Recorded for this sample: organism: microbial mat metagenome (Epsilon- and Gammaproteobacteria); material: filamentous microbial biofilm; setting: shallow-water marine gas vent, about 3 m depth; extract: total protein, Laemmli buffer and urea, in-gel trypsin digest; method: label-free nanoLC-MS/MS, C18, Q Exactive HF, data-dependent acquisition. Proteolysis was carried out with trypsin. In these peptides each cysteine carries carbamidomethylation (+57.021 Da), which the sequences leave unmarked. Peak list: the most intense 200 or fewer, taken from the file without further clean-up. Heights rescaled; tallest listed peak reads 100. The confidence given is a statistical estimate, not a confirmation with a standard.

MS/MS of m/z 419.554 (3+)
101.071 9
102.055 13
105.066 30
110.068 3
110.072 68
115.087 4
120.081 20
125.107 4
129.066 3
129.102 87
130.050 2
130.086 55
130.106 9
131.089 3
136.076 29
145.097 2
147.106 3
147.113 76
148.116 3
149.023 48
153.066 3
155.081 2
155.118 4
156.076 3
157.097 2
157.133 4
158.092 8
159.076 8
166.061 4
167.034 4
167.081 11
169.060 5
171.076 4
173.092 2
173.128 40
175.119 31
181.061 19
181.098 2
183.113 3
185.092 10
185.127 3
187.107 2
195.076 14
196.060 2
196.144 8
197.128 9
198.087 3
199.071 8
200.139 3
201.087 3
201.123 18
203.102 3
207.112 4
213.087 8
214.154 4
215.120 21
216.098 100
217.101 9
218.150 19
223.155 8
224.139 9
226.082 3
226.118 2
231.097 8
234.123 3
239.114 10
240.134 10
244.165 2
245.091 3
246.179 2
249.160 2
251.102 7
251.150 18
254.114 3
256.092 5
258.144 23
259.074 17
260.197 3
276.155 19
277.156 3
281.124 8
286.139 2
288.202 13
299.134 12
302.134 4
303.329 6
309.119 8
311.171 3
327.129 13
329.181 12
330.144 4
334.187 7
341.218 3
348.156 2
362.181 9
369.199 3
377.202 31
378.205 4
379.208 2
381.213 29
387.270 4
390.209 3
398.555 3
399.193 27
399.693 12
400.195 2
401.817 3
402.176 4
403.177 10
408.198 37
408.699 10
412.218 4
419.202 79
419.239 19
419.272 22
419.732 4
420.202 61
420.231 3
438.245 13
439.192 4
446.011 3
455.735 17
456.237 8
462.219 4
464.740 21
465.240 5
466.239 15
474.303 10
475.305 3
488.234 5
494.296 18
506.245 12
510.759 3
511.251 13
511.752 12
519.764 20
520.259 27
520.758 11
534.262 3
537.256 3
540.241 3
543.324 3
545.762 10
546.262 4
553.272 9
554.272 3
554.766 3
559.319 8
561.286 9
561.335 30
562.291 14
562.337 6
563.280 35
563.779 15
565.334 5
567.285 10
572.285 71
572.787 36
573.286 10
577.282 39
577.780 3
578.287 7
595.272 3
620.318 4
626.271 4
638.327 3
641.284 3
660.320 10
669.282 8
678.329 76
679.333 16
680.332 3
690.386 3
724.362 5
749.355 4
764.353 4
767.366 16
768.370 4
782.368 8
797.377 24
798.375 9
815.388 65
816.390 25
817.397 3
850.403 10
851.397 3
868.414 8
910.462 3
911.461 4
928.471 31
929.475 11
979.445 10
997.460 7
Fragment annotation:
147.113  y1+
276.155  y2+
377.202  y3+
506.245  y4+
577.282  y5+
678.329  y6+
815.388  y7+
408.198  y7++
928.471  y8+
464.740  y8++
572.285  y10++
201.123  b2+
329.181  b3+
129.102  y1-H2O+
130.086  y1-NH3+
258.144  y2-H2O+
488.234  y4-H2O+
660.320  y6-H2O+
797.377  y7-H2O+
399.193  y7-H2O++
910.462  y8-H2O+
455.735  y8-H2O++
519.764  y9-H2O++
520.259  y9-NH3++
563.280  y10-H2O++
183.113  b2-H2O+
311.171  b3-H2O+
173.128  a2+
145.097  int(TA-CO)
155.081  int(TA-H2O)
173.092  int(TA)
198.087  int(SQ-H2O)
201.087  int(AE)
203.102  int(ET-CO)
213.087  int(ET-H2O)
216.098  int(SQ)
223.155  int(LH-CO)
231.097  int(ET)
239.114  int(HT)
251.150  int(LH)
302.134  int(TAE)
379.208  int(QLH)
439.192  int(HTAE)
466.239  int(SQLH)
101.071  imm. Q
102.055  imm. E
110.072  imm. H
130.106  y1-H2O+ isotope
131.089  y1-NH3+ isotope
148.116  y1+ isotope
217.101  int(SQ) isotope
277.156  y2+ isotope
378.205  y3+ isotope
399.693  y7-H2O++ isotope
400.195  y7-H2O++ 2nd isotope
408.699  y7++ isotope
456.237  y8-H2O++ isotope
465.240  y8++ isotope
520.758  y9-NH3++ isotope
563.779  y10-H2O++ isotope
572.787  y10++ isotope
573.286  y10++ 2nd isotope
578.287  y5+ isotope
679.333  y6+ isotope
680.332  y6+ 2nd isotope
798.375  y7-H2O+ isotope
816.390  y7+ isotope
817.397  y7+ 2nd isotope
929.475  y8+ isotope
Interpretation: LSQLHTAETEK - 99%
Modified residues: none; Theoretical neutral mass: 1255.6408 Da; Matched intensity: 56%; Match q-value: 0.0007; Neutral mass: 1255.640 Da; Order not fixed by the main ion series: none